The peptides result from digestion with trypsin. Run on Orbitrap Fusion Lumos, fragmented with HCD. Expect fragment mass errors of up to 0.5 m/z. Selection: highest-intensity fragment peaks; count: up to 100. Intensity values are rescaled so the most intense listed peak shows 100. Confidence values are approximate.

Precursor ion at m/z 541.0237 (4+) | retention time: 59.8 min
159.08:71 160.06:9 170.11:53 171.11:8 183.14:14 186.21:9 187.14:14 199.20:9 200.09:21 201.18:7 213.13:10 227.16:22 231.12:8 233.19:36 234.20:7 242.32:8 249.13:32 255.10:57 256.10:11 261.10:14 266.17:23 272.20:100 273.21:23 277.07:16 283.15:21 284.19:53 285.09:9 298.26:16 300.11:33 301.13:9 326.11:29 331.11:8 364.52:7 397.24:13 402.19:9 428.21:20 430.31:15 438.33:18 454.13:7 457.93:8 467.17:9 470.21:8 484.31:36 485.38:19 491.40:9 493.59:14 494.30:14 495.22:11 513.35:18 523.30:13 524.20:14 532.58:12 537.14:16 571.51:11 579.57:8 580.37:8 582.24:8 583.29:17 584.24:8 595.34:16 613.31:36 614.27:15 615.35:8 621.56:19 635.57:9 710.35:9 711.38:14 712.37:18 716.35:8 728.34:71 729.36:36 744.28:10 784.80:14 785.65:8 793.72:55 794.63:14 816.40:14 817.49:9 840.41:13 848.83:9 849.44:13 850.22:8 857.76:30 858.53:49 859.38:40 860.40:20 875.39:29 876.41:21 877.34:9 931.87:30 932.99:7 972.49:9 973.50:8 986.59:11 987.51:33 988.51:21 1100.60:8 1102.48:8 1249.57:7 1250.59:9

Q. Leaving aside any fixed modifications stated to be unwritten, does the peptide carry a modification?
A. Nope.

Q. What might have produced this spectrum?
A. WLFETRPIDQFDESIHK (confident, 99%)

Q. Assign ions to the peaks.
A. 284.19 (y2) | 397.24 (y3) | 199.20 (y3^2+) | 484.31 (y4) | 613.31 (y5) | 728.34 (y6) | 875.39 (y7) | 438.33 (y7^2+) | 793.72 (y13^2+) | 931.87 (y15^2+) | 300.11 (b2) | 266.17 (y2-H2O) | 595.34 (y5-H2O) | 710.35 (y6-H2O) | 816.40 (b6-NH3) | 513.35 (b8-H2O^2+) | 272.20 (a2) | 159.08 (immonium W) | 614.27 (y5 isotope) | 729.36 (y6 isotope) | 817.49 (b6-NH3 isotope)

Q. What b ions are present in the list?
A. b2.